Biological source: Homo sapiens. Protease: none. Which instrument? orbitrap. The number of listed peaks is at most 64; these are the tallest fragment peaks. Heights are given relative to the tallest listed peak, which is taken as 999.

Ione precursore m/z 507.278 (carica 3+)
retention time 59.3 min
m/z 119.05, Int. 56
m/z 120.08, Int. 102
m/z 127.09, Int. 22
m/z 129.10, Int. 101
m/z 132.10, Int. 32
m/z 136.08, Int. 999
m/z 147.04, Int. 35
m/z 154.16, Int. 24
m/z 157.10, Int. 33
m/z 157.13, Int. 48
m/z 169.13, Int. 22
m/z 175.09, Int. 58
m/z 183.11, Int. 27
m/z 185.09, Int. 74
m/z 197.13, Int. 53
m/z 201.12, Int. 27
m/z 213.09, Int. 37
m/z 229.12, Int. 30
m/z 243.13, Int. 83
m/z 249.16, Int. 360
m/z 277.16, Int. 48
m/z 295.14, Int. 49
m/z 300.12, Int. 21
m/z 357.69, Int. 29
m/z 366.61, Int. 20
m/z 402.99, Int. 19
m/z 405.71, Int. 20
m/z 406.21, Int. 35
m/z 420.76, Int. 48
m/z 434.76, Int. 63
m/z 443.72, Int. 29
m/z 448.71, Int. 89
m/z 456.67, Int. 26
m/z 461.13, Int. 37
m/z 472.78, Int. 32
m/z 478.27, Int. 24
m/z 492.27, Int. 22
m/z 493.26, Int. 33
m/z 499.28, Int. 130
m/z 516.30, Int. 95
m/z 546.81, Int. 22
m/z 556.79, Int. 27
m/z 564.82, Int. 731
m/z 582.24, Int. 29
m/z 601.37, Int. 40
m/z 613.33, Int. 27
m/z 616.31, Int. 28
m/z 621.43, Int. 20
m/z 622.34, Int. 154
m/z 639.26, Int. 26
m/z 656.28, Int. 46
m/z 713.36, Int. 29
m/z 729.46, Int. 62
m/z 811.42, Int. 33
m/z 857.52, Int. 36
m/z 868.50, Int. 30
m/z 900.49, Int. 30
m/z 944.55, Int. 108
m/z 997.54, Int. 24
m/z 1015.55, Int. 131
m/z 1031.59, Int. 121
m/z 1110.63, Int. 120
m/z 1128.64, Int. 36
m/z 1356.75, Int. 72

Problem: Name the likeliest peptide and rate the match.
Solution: YLDPSSQKRAIEL, 0.99

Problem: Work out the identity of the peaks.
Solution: 132.10 (y1+), 136.08 (Imm-Y), 157.10 (int. PS-CO), 185.09 (int. PS), 201.12 (int. LD-CO), 213.09 (int. DP), 229.12 (int. LD), 243.13 (y2-H2O+), 249.16 (a2+), 277.16 (b2+), 300.12 (int. DPS), 420.76 (y7-NH3++), 472.78 (y8++), 516.30 (y9++), 564.82 (y10++), 601.37 (y5+), 613.33 (y11-H2O++), 622.34 (y11++), 729.46 (y6+), 857.52 (y7+), 944.55 (y8+), 1031.59 (y9+), 1110.63 (y10-H2O+), 1128.64 (y10+), 1356.75 (y12+)

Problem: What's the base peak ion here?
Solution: m/z: 136.08 | Ion: Imm-Y | Description: the immonium ion of tyrosine

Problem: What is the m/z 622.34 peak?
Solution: What appears at m/z 622.34 is y11++, namely the last 11 residues (DPSSQKRAIEL), charge 2+.